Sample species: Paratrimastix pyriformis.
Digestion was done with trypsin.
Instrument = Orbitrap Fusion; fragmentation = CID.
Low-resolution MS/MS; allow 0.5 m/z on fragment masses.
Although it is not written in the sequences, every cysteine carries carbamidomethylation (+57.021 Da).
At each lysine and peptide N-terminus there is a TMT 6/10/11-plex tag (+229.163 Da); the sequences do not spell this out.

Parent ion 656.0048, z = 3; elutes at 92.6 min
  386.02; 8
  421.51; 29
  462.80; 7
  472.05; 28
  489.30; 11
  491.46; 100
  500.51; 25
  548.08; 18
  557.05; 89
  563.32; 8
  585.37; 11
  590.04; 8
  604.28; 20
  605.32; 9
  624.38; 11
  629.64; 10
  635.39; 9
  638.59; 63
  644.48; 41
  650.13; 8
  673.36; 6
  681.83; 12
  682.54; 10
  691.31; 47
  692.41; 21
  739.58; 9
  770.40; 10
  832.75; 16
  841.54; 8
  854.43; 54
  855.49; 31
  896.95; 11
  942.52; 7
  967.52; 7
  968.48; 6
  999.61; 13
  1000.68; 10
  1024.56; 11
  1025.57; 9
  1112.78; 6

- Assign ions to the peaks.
  489.30: y3 +WQR | 604.28: y4 +D | 691.31: y5 +S | 854.43: y6 +Y | 967.52: y7 +L | 1024.56: y8 +G | 563.32: y9^2+ +T | 585.37: b4 | 770.40: b6 +GQ | 841.54: b7 +A | 421.51: b7^2+ | 942.52: b8 +T | 472.05: b8^2+ | 999.61: b9 +G | 500.51: b9^2+ | 1112.78: b10 +L | 557.05: b10^2+ | 638.59: b11^2+ +Y | 681.83: b12^2+ +S | 739.58: b13^2+ +D | 832.75: b14^2+ +W | 590.04: y10-18^2+ | 624.38: b5-18 | 462.80: b8-18^2+ | 491.46: b9-18^2+ | 548.08: b10-18^2+ | 650.13: precursor-18^3+ | 605.32: y4 iso1 | 692.41: y5 iso1 | 855.49: y6 iso1 | 1000.68: b9 iso1 | 1025.57: y8 iso1

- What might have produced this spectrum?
  1) VQGAGQATGLYSDWQR	high, 99%

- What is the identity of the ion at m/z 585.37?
  The signal at m/z 585.37 is annotated b4: the first 4 residues (VQGA), charge 1+.